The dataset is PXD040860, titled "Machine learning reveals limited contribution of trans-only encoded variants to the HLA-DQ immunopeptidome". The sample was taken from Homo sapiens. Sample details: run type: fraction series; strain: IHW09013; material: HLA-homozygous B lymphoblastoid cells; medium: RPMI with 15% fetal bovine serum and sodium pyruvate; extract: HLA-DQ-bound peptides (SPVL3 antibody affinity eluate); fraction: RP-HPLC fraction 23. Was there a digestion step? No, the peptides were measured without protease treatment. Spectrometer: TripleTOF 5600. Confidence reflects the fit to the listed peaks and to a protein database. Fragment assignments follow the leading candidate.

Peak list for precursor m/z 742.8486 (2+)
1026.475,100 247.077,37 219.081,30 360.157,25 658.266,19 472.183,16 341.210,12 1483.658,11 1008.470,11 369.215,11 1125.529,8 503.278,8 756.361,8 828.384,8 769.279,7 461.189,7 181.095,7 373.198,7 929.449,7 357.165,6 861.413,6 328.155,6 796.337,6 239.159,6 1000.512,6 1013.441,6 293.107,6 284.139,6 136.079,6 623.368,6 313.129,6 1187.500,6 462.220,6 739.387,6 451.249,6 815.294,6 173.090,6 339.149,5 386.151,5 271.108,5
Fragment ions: 219.081 a2 | 247.077 b2 | 271.108 y2 | 360.157 b3 | 369.215 internal VPTA | 472.183 y5 | 658.266 y6 | 828.384 y8 | 1008.470 y10-H2O | 1026.475 y10 | 1125.529 y11
Possible identities:
* DMLVPTAVWSGGHD	highly likely, 90%
Mods: none | Elemental formula: C65H97N17O21S | Precursor mass error: +4.1 ppm | From protein: Lysosomal acid lipase/cholesteryl ester hydrolase (LIPA, P38571) | Position in protein: 332-345